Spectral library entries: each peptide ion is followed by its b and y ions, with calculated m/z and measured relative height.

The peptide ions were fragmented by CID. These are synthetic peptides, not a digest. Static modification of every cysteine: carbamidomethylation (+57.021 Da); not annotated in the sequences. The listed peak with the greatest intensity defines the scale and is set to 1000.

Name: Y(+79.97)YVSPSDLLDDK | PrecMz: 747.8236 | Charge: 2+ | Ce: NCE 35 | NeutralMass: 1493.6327
mz        Int.      Annotation
-----------------------------
262.140   30        y2
377.167   50        y3
407.100   280       b2
490.251   50        y4
506.169   270       b3
544.777   10        y10++
593.201   230       b4
603.335   30        y5
626.309   20        y11++
690.253   10        b5
718.362   20        y6
805.394   30        y7
892.312   20        b7
902.447   670       y8
989.479   1000      y9
1005.396  30        b8
1088.547  190       y10
1118.481  70        b9
1233.508  60        b10
1251.610  10        y11
1348.534  20        b11

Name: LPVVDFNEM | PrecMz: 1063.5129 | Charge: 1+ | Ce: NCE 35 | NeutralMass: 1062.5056
mz        Int.      Annotation
-----------------------------
310.213   20        b3
393.144   70        y3
409.281   160       b4
524.308   470       b5
540.212   120       y4
655.239   190       y5
671.376   410       b6
754.308   320       y6
785.419   510       b7
853.376   30        y7
914.462   1000      b8
950.429   220       y8

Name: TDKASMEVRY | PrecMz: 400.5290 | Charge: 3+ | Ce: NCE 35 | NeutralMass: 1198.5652
mz        Int.      Annotation
-----------------------------
182.081   80        y1
217.082   60        b2
219.129   30        y3++
252.127   30        b5++
283.650   20        y4++
317.647   80        b6++
338.182   90        y2
345.177   20        b3
349.171   80        y5++
382.168   1000      b7++
392.687   50        y6++
416.214   10        b4
431.702   10        b8++
437.251   370       y3
492.253   190       y8++
503.246   60        b5
509.753   100       b9++
549.766   150       y9++
566.293   340       y4
634.286   60        b6
697.334   20        y5
763.329   20        b7

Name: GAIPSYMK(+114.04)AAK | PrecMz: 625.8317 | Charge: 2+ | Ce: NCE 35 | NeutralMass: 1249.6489
mz        Int.      Annotation
-----------------------------
242.150   20        b3
505.260   1000      y8++
517.260   30        b9++
561.802   90        y9++
597.321   20        y10++
662.365   10        y5
912.461   20        y7
1009.514  200       y8
1104.551  10        b10

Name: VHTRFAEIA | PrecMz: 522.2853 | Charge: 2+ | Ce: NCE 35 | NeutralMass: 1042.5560
mz        Int.      Annotation
-----------------------------
203.139   70        y2
237.135   150       b2
332.182   30        y3
338.182   20        b3
356.698   30        b6++
403.219   10        y4
404.222   30        y7++
421.219   400       b7++
472.751   210       y8++
477.761   1000      b8++
494.283   260       b4
550.287   10        y5
641.352   30        b5
706.388   30        y6
712.389   80        b6
807.436   310       y7
841.432   320       b7
954.516   20        b8

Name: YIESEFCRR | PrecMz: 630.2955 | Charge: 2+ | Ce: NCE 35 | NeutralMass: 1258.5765
mz        Int.      Annotation
-----------------------------
277.155   150       b2
319.663   150       y4++
331.220   20        y2
384.185   20        y5++
406.197   60        b3
427.701   1000      y6++
491.251   30        y3
492.222   170       y7++
493.229   30        b4
543.240   30        b8++
548.764   110       y8++
622.272   100       b5
638.319   70        y4
767.362   20        y5
854.394   30        y6
983.436   30        y7
1085.472  190       b8

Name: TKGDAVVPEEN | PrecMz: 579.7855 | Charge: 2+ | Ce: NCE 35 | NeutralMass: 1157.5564
mz        Int.      Annotation
-----------------------------
262.103   10        y2
473.235   10        b5
488.199   1000      y4
513.759   80        b10++
572.304   200       b6
587.267   140       y5
671.372   950       b7
768.425   10        b8
897.468   20        b9
1026.510  50        b10

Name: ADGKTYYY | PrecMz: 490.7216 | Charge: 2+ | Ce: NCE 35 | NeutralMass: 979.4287
mz        Int.      Annotation
-----------------------------
182.081   610       y1
187.071   120       b2
345.145   210       y2
372.188   20        b4
400.185   70        b7++
455.203   30        y7++
473.235   90        b5
508.208   20        y3
609.255   40        y4
636.299   170       b6
737.350   20        y5
794.372   430       y6
799.362   1000      b7
909.399   50        y7

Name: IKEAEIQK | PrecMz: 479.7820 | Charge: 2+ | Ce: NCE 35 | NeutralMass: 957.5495
mz        Int.      Annotation
-----------------------------
147.113   10        y1
242.186   150       b2
275.171   10        y2
286.158   20        b5++
371.229   90        b3
388.255   70        y3
423.240   450       y7++
442.266   20        b4
517.298   30        y4
571.309   50        b5
588.335   170       y5
684.393   30        b6
717.378   1000      y6
812.451   60        b7
845.473   30        y7

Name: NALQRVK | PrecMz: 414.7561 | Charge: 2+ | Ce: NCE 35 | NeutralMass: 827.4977
mz        Int.      Annotation
-----------------------------
147.113   116       y1
186.087   349       b2
246.181   116       y2
292.169   70        b5++
299.171   512       b3
322.216   558       y5++
341.703   116       b6++
357.735   768       y6++
402.282   326       y3
427.230   23        b4
530.341   1000      y4
583.331   163       b5
643.425   954       y5
682.399   395       b6
714.462   47        y6

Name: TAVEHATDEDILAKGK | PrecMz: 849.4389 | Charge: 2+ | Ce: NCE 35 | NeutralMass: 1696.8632
mz        Int.      Annotation
-----------------------------
272.160   64        b3
332.229   149       y3
401.203   43        b4
403.266   277       y4
437.256   43        y8++
494.769   43        y9++
516.350   298       y5
535.225   64        b10++
538.262   319       b5
545.293   85        y10++
580.812   64        y11++
591.767   128       b11++
609.299   617       b6
629.434   468       y6
648.309   149       b12++
649.341   830       y12++
683.828   106       b13++
710.347   149       b7
713.862   426       y13++
744.461   362       y7
747.875   21        b14++
763.396   638       y14++
776.386   362       b15++
798.915   106       y15++
825.374   724       b8
873.504   660       y8
954.416   213       b9
988.531   255       y9
1069.443  575       b10
1089.579  1000      y10
1160.616  1000      y11
1182.527  532       b11
1295.611  553       b12
1297.675  362       y12
1366.649  702       b13
1426.717  106       y13
1494.743  192       b14
1551.765  21        b15

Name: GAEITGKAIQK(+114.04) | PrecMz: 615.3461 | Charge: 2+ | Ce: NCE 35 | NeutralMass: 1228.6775
mz        Int.      Annotation
-----------------------------
258.108   260       b3
261.156   640       y1
364.701   20        b8++
371.193   370       b4
389.214   370       y2
421.243   20        b9++
430.253   20        y7++
472.240   280       b5
485.272   30        b10++
486.795   670       y8++
502.298   170       y3
529.262   140       b6
551.317   160       y9++
573.336   170       y4
586.835   540       y10++
657.357   90        b7
701.430   380       y5
728.394   240       b8
758.452   770       y6
841.478   1000      b9
859.500   990       y7
969.536   810       b10
972.584   160       y8